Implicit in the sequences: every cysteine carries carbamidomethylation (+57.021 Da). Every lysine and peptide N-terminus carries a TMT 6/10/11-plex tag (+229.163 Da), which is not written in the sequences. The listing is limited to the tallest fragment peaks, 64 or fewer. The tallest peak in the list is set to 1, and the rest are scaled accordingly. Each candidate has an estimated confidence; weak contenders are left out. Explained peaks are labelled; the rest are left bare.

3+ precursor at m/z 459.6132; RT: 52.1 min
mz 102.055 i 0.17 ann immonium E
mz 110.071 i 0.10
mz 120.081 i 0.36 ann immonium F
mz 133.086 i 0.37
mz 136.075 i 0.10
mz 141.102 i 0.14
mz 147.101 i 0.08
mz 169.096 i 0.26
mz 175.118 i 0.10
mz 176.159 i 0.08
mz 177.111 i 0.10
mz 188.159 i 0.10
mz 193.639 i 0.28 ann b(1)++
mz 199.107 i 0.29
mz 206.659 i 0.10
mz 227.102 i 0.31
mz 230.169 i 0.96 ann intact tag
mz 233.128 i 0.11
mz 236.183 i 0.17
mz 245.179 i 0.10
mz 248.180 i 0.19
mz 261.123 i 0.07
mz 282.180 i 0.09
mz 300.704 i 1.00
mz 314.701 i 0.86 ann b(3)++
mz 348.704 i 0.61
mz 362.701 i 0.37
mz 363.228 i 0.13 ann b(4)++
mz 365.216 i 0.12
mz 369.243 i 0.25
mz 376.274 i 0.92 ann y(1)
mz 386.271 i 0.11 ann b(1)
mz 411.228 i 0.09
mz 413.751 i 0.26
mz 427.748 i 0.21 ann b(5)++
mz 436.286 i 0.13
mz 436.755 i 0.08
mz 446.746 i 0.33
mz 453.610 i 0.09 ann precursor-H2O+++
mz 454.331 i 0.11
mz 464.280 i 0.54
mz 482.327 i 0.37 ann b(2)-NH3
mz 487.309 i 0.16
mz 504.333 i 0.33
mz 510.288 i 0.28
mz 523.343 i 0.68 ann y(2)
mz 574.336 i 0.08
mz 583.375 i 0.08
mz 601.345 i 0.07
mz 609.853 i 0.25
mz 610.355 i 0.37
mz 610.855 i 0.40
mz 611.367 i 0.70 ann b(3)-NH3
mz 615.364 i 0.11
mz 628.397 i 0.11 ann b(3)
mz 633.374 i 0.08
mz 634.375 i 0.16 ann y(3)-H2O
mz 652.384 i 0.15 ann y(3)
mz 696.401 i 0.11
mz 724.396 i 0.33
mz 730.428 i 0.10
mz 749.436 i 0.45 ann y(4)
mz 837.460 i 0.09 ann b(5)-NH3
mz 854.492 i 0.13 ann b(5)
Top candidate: RLEPEFK
Probability correct: 99%
Elemental formula: C58[13C]8H107N13[15N]2O16
Calculated monoisotopic mass: 1375.8229 Da
Error: -3.7 ppm
Backbone bonds with an ion: 5 of 6
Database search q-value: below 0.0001
Source protein: Antiviral innate immune response receptor RIG-I (Rigi, Q6Q899)
Location: 109-115
Precursor neutral mass: 1375.818 Da

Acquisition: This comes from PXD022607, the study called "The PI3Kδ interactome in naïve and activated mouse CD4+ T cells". Sample from Mus musculus. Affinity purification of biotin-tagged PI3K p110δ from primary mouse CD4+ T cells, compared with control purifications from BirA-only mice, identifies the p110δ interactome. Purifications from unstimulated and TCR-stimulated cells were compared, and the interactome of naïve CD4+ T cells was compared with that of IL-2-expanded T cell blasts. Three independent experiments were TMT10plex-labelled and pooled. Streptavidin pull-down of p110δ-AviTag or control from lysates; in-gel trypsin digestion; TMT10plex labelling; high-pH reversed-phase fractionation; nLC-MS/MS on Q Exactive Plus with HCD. Experimental condition: material: CD4+ T cell blasts; extract: streptavidin affinity purification; mixed: p110δ-AviTag vs control pull-down, unstimulated vs TCR-stimulated. Proteolysis was carried out with trypsin. Instrument: Q Exactive Plus; fragmentation: HCD.